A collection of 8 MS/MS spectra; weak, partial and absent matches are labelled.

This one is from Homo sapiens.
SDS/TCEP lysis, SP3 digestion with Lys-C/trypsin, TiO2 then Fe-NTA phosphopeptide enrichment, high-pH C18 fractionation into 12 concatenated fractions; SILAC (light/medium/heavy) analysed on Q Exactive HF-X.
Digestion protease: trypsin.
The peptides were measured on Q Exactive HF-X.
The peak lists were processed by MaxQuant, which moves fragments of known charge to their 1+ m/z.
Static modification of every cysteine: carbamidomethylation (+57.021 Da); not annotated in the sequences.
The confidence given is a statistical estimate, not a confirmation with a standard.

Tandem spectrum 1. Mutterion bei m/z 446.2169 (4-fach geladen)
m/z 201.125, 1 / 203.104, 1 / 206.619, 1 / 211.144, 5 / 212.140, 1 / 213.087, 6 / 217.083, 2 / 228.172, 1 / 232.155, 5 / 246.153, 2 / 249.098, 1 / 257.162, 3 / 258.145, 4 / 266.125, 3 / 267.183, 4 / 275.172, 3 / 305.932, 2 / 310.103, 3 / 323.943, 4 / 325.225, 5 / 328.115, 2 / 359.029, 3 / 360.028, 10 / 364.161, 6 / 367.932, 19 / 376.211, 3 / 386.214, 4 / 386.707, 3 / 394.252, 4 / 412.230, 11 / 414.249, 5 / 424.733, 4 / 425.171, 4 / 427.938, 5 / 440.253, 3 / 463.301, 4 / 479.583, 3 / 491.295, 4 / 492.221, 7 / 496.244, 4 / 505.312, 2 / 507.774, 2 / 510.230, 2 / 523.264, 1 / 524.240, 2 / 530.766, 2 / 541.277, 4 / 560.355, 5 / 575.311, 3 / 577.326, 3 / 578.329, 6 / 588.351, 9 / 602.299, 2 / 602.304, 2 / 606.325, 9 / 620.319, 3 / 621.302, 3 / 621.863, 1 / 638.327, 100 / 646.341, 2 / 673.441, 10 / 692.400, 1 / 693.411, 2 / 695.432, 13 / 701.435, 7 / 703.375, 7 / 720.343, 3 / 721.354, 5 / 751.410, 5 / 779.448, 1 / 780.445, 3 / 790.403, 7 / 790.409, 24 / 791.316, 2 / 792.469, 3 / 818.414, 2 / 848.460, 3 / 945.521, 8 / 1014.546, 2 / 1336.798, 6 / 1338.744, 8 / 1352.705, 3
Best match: ETDPVKS[Phospho]PPLPEHQK
Assignment confidence: high
Molecular formula: C75H121N20O28P
Species: Homo sapiens
Labelled peaks: 203.104 a2 | 206.619 y3^2 | 211.144 internal-PL | 213.087 b2-18 | 217.083 internal-TD | 228.172 internal-VK | 257.162 y2-18 | 258.145 y2-17 | 266.125 internal-HQ | 275.172 y2 | 325.225 internal-PVK | 328.115 b3-18 | 364.161 internal-PEH | 376.211 y6^2 | 412.230 y3 | 424.733 y7^2 | 425.171 b4-18 | 440.253 internal-DPVK | 479.583 y12^3 | 492.221 internal-PVKS[Phospho] | 507.774 y9-98^2 | 523.264 y4-18 | 524.240 b5-18 | 541.277 y4 | 620.319 y5-18 | 621.302 b11^2 | 638.327 y5 | 751.410 y6 | 848.460 y7 | 945.521 y8 | 1014.546 y9-98 | 1338.744 y12-98

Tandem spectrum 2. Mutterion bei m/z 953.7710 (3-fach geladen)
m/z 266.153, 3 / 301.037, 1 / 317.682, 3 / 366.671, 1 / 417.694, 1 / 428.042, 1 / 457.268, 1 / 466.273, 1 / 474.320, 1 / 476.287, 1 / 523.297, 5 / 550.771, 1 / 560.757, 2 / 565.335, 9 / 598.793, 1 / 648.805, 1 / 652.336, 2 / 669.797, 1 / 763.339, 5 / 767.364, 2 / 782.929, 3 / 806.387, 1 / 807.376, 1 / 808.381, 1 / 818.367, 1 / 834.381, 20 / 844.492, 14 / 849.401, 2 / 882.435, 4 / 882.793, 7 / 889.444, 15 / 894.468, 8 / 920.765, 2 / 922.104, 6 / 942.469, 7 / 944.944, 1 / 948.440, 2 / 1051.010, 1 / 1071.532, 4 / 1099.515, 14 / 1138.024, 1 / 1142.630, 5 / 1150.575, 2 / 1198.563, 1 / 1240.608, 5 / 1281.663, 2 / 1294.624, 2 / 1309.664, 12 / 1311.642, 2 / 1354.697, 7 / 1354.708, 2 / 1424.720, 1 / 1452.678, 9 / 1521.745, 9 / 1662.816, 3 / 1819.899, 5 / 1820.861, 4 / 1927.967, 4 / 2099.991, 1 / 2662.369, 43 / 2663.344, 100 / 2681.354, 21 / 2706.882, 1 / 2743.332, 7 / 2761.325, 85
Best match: RDFTNEAPPAPLPDASAS[Phospho]PLS[Phospho]PHRR
Assignment confidence: low
Lower-ranked matches: RDFTNEAPPAPLPDAS[Phospho]ASPLS[Phospho]PHRR, very low
The site of the modification is ambiguous.
Species: Homo sapiens
Labelled peaks under the best match: 266.153 internal-APP | 317.682 y5-98^2 | 366.671 y5^2 | 417.694 b7^2 | 476.287 internal-PPAPL | 565.335 y4 | 598.793 b11^2 | 669.797 y11^2 | 763.339 b6 | 806.387 a7 | 834.381 b7 | 844.492 y7-98 | 942.469 y7 | 1071.532 a10 | 1099.515 b10 | 1240.608 y11-98 | 1281.663 a12 | 1309.664 b12 | 1452.678 y13-98 | 1521.745 b14 | 1662.816 y15-98 | 1927.967 y18-98

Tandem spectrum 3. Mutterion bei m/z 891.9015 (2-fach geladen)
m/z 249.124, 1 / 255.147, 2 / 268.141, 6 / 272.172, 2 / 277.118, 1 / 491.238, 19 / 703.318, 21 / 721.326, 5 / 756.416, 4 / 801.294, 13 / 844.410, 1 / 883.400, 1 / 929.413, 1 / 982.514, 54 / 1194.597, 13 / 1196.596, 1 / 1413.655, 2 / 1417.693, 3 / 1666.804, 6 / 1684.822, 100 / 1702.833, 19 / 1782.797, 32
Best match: [Gln->pyro-Glu]-QRPGS[Phospho]PDPEWGLQPR
Assignment confidence: high
Molecular formula: C75H112N23O26P
Species: Homo sapiens
Labelled peaks: 255.147 y2-17 | 268.141 b2 | 272.172 y2 | 491.238 b5-98 | 703.318 b7-98 | 756.416 y6 | 801.294 b7 | 929.413 b9-98 | 982.514 y8 | 1194.597 y10 | 1413.655 b13-98 | 1417.693 y13-98 | 1782.797 precursor

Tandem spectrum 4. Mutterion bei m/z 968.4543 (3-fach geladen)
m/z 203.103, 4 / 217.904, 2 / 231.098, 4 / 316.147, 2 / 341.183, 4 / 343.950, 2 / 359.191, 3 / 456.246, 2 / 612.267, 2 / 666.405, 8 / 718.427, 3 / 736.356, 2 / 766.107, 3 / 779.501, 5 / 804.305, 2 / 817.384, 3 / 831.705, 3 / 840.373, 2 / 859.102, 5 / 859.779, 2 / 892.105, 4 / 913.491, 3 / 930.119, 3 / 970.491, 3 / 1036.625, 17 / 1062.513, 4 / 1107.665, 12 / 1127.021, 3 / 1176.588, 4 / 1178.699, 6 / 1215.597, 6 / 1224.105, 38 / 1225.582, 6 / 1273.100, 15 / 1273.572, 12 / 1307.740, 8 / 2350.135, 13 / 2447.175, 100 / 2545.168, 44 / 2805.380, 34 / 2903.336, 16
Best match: TEKPPES[Phospho]DDEEMKEAAGSLLHLAGIR
Assignment confidence: high
Molecular formula: C119H196N33O47PS
Species: Homo sapiens
Labelled peaks: 203.103 a2 | 231.098 b2 | 341.183 b3-18 | 359.191 b3 | 456.246 b4 | 666.405 y6 | 718.427 y14^2 | 970.491 y18^2 | 1036.625 y10 | 1062.513 y20-98^2 | 1107.665 y11 | 1178.699 y12 | 1224.105 y23-98^2 | 1273.100 y23^2 | 1307.740 y13 | 2350.135 y22-98 | 2447.175 y23-98 | 2545.168 y23 | 2903.336 precursor

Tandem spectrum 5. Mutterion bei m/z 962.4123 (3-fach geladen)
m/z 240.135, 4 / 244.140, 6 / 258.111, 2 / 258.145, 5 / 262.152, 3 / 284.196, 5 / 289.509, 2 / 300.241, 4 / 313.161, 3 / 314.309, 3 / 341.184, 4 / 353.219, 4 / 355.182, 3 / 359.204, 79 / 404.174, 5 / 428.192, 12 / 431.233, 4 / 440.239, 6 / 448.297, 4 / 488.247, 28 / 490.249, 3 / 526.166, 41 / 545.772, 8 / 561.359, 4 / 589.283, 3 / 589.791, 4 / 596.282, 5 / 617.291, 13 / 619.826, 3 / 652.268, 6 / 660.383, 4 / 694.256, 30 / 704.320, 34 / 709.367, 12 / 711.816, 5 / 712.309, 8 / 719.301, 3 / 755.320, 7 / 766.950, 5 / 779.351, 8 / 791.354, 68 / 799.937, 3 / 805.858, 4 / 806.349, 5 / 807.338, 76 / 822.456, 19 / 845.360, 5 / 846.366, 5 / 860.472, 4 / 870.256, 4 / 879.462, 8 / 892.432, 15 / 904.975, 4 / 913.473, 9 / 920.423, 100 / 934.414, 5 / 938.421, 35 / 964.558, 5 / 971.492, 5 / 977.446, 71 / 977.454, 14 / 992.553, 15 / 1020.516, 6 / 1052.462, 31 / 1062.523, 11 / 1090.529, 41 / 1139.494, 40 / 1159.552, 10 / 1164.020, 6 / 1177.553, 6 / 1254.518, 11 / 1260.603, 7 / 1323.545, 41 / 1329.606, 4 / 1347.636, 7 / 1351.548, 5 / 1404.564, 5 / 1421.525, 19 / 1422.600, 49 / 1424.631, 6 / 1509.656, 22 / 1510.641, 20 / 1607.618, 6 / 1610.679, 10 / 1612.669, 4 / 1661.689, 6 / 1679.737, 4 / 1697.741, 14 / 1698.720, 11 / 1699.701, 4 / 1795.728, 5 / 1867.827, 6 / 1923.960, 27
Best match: RSS[Phospho]DPALIGLSTSVS[Phospho]DSNFSSEEPSR
Assignment confidence: moderate
Lower-ranked matches: RS[Phospho]SDPALIGLSTSVS[Phospho]DSNFSSEEPSR, very low
The site of the modification is ambiguous.
Species: Homo sapiens
Labelled peaks under the best match: 240.135 internal-GLS-18 | 244.140 b2 | 258.145 internal-GLS | 262.152 y2 | 284.196 internal-LIG | 313.161 b3-98 | 355.182 b7-98^2 | 359.204 y3 | 404.174 b7^2 | 428.192 b4-98 | 440.239 b9-98^2 | 488.247 y4 | 526.166 b4 | 545.772 b10^2 | 589.283 b11^2 | 596.282 b6-98 | 617.291 y5 | 694.256 b6 | 704.320 y6 | 709.367 b7-98 | 711.816 y13-98^2 | 755.320 y14-98^2 | 791.354 y7 | 805.858 y15-98^2 | 807.338 b7 | 822.456 b8-98 | 879.462 b9-98 | 892.432 a8 | 920.423 b8 | 934.414 y18-98^2 | 938.421 y8 | 977.446 b9 | 992.553 b10-98 | 1052.462 y9 | 1090.529 b10 | 1139.494 y10 | 1159.552 b11-18 | 1177.553 b11 | 1254.518 y11 | 1260.603 b12-18 | 1323.545 y12-98 | 1347.636 b13-18 | 1421.525 y12 | 1422.600 y13-98 | 1509.656 y14-98 | 1607.618 y14 | 1610.679 y15-98 | 1697.741 y16-98 | 1867.827 y18-98

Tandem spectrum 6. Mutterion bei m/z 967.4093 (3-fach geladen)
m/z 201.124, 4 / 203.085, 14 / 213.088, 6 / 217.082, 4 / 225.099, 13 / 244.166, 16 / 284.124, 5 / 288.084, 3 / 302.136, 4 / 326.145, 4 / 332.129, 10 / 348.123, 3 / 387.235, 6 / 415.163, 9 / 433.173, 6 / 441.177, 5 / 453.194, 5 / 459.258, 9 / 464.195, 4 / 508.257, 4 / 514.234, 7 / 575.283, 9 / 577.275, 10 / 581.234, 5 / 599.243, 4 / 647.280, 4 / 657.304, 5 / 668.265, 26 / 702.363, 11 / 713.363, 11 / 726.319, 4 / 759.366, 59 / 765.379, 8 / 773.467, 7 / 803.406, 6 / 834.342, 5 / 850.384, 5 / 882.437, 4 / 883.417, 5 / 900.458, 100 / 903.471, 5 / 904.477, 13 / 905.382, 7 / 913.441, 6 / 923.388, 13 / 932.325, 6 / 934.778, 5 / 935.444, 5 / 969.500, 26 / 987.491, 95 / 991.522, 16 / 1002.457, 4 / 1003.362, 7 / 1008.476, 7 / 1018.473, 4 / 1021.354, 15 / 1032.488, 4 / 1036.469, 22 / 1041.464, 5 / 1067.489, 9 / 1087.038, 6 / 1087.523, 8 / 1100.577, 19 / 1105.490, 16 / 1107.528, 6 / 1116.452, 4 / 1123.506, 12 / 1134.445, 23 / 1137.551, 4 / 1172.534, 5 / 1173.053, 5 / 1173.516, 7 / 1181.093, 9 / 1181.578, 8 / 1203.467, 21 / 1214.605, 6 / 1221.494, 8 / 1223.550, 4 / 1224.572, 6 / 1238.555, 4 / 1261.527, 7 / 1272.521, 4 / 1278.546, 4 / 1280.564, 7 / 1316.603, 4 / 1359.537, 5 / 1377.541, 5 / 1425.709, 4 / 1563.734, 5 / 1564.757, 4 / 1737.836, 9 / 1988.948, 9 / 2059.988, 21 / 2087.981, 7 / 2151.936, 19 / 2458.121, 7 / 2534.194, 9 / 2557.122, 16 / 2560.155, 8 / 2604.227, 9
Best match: SHSESAS[Phospho]PSALSSS[Phospho]PNNLSPTGWSQPK
Assignment confidence: high
Lower-ranked matches: SHSESAS[Phospho]PSALSS[Phospho]SPNNLSPTGWSQPK, very low
The site of the modification is ambiguous.
Molecular formula: C115H180N34O50P2
Species: Homo sapiens
Labelled peaks under the best match: 201.124 internal-LS | 217.082 internal-SE | 225.099 b2 | 244.166 y2 | 326.145 internal-PNN | 441.177 b4 | 459.258 y4 | 581.234 b6-18 | 599.243 b6 | 657.304 internal-PTGWSQ | 668.265 b7-98 | 702.363 y6 | 713.363 y13^2 | 803.406 y7 | 882.437 y8-18 | 883.417 y8-17 | 900.458 y8 | 923.388 b10-98 | 932.325 b9-18 | 987.491 y9 | 1003.362 b10-18 | 1021.354 b10 | 1036.469 b11-98 | 1100.577 y10 | 1116.452 b11-18 | 1123.506 b12-98 | 1134.445 b11 | 1203.467 b12-18 | 1214.605 y11 | 1221.494 b12 | 1377.541 b26^2 | 1425.709 y13

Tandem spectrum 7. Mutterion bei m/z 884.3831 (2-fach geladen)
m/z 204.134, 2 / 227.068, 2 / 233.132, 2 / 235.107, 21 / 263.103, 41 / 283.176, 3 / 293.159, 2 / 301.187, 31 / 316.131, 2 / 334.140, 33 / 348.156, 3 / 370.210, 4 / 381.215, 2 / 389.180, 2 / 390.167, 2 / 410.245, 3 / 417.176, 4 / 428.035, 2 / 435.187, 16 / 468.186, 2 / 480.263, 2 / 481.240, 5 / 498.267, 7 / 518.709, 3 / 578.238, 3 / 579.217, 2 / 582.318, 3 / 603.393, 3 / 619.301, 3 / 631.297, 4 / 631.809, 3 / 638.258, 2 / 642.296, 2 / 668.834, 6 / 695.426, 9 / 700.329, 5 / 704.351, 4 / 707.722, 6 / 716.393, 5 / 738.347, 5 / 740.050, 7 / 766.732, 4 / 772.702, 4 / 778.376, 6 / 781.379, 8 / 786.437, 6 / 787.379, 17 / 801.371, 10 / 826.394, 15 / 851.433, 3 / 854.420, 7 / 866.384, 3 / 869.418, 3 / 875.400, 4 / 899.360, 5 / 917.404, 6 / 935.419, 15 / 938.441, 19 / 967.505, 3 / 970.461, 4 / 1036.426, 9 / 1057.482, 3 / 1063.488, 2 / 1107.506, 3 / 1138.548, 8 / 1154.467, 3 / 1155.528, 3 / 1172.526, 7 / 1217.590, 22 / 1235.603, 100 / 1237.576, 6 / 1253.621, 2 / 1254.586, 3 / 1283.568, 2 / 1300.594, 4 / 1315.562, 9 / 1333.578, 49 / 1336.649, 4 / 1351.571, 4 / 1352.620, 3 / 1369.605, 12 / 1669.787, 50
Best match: DFATPSLHTSDQS[Phospho]PGK
Assignment confidence: very high
Molecular formula: C72H111N20O30P
Species: Homo sapiens
Labelled peaks: 204.134 y2 | 235.107 a2 | 263.103 b2 | 283.176 y3-18 | 301.187 y3 | 316.131 b3-18 | 334.140 b3 | 370.210 y4-98 | 417.176 b4-18 | 435.187 b4 | 468.186 y4 | 498.267 y5-98 | 518.709 y9^2 | 578.238 y5-18 | 579.217 y5-17 | 668.834 y13-98^2 | 700.329 y7-98 | 704.351 y14-98^2 | 801.371 y8-98 | 869.418 b8 | 899.360 y8 | 938.441 y9-98 | 970.461 b9 | 1057.482 b10 | 1138.548 y11-98 | 1172.526 b11 | 1235.603 y12-98 | 1283.568 b12-17 | 1300.594 b12 | 1315.562 y12-18 | 1333.578 y12 | 1336.649 y13-98 | 1369.605 b13-98

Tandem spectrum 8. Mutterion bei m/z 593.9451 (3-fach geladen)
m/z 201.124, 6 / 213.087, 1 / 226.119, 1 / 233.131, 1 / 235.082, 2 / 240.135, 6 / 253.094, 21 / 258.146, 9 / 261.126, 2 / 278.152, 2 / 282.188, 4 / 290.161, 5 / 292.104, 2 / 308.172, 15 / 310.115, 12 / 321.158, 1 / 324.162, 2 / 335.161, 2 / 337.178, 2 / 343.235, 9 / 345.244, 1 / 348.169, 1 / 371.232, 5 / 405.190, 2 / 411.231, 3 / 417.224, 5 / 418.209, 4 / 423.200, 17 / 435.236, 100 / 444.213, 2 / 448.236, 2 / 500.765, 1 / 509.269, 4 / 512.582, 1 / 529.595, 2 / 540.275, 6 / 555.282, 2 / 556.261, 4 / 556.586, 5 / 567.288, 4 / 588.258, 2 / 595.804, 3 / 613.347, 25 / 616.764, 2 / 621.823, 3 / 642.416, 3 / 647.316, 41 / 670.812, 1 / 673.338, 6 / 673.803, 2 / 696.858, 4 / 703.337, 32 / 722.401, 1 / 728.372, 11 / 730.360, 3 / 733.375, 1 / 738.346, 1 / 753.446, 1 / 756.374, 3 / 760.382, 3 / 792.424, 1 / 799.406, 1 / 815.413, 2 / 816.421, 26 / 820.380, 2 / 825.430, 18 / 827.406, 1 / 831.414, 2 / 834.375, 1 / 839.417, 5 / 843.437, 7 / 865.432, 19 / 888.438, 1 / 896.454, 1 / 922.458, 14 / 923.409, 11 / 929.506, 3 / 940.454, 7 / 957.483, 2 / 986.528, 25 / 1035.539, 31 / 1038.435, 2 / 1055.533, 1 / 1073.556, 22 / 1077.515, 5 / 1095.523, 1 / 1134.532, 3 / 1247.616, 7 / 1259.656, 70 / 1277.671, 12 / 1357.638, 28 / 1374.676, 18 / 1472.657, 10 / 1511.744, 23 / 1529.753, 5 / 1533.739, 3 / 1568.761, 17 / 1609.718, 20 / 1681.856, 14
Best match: LGHDPYRLT[Phospho]PDPYR
Assignment confidence: very high
Molecular formula: C77H115N22O25P
Species: Homo sapiens
Labelled peaks: 213.087 internal-DP | 233.131 internal-PY-28 | 253.094 internal-HD | 261.126 internal-PY | 290.161 b3-18 | 308.172 b3 | 310.115 internal-GHD | 321.158 y2-17 | 324.162 y5^2 | 405.190 b4-18 | 417.224 y3-18 | 418.209 y3-17 | 423.200 b4 | 435.236 y3 | 647.316 y5 | 670.812 y10-17^2 | 730.360 y6-98 | 756.374 y12-98^2 | 839.417 b7 | 843.437 y7-98 | 923.409 y7-18 | 1035.539 b9-98 | 1247.616 b11-98 | 1259.656 y10-98 | 1357.638 y10 | 1374.676 y11-98 | 1472.657 y11 | 1511.744 y12-98 | 1568.761 y13-98 | 1609.718 y12